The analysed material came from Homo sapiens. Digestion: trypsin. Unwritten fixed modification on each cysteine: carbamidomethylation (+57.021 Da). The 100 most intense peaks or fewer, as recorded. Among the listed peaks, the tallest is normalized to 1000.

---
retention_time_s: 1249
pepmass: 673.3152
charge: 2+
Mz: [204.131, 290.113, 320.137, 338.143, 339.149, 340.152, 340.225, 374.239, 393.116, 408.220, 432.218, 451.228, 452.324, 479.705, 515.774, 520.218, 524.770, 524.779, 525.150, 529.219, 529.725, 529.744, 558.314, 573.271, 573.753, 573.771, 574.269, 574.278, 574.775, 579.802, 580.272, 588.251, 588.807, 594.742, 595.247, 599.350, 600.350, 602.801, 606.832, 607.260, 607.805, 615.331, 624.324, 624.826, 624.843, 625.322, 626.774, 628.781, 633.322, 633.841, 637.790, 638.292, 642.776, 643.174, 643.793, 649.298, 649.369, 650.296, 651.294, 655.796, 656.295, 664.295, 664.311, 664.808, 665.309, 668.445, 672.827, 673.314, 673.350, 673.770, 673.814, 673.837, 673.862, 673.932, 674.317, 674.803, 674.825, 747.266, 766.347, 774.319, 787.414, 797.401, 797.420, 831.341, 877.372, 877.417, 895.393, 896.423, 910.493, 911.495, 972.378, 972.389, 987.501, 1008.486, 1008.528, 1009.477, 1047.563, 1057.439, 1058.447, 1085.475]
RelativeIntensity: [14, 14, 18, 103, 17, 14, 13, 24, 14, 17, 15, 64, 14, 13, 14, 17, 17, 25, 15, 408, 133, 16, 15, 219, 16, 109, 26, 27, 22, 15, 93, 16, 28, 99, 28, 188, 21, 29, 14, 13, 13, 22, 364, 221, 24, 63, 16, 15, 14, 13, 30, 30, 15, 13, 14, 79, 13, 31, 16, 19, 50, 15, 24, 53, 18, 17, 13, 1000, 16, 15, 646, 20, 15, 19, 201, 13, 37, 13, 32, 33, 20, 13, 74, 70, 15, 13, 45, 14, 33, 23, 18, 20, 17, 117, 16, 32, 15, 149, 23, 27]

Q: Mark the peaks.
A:
* 204.131 = y2 +GK
* 374.239 = y4 +LG
* 599.350 = y6 +PQ
* 766.347 = y7 +S(ph)
* 895.393 = y8 +E
* 1008.486 = y9 +L
* 573.271 = y10²⁺ +H
* 637.790 = y11²⁺ +E
* 338.143 = b3 +AEH
* 451.228 = b4 +L
* 580.272 = b5 +E
* 747.266 = b6 +S(ph)
* 972.378 = b8 +PQ
* 1085.475 = b9 +L
* 797.420 = y8-H3PO4
* 877.372 = y8-H2O
* 910.493 = y9-H3PO4
* 1047.563 = y10-H3PO4
* 588.807 = y11-H3PO4²⁺
* 628.781 = y11-H2O²⁺
* 320.137 = b3-H2O
* 649.298 = b6-H3PO4
* 987.501 = b9-H3PO4
* 624.324 = prec-H3PO4²⁺
* 664.311 = prec-H2O²⁺
* 393.116 = int S(ph)PQ
* 339.149 = b3 M+1
* 573.771 = y10²⁺ M+1
* 574.269 = y10²⁺ M+2
* 574.278 = y10²⁺ M+2
* 574.775 = y10²⁺ M+3
* 600.350 = y6 M+1
* 624.826 = prec-H3PO4²⁺ M+1
* 625.322 = prec-H3PO4²⁺ M+2
* 638.292 = y11²⁺ M+1
* 650.296 = b6-H3PO4 M+1
* 651.294 = b6-H3PO4 M+2
* 911.495 = y9-H3PO4 M+1

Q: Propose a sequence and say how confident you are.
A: AEHLES(ph)PQLGGK - 0.99

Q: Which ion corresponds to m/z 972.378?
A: The ion b8 accounts for m/z 972.378: the first 8 residues (AEHLESPQ), charge 1+.

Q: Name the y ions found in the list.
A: y2, y4, y6, y7, y8, y9, y10 and y11.

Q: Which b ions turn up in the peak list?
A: b3, b4, b5, b6, b8 and b9.